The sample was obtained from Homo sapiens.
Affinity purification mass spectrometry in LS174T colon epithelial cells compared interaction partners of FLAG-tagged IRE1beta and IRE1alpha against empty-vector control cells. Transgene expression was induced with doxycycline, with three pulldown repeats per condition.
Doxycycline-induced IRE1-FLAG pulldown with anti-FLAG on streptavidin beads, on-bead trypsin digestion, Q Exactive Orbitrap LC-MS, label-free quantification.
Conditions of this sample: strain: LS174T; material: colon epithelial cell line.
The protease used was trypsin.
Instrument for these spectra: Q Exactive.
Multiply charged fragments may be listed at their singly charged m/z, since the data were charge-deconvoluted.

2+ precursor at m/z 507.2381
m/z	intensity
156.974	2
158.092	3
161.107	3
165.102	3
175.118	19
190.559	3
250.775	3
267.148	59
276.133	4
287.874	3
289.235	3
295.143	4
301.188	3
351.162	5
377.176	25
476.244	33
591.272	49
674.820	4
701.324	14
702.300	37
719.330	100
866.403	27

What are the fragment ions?
158.092 y1-NH3, 175.118 y1, 267.148 a2, 276.133 int. FQ, 295.143 b2, 351.162 y6-H2O++, 377.176 y3, 476.244 y4, 591.272 y5, 701.324 y6-H2O, 702.300 y6-NH3, 719.330 y6, 866.403 y7

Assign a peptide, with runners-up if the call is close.
FFQDVSDR, high

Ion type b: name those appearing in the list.
b2.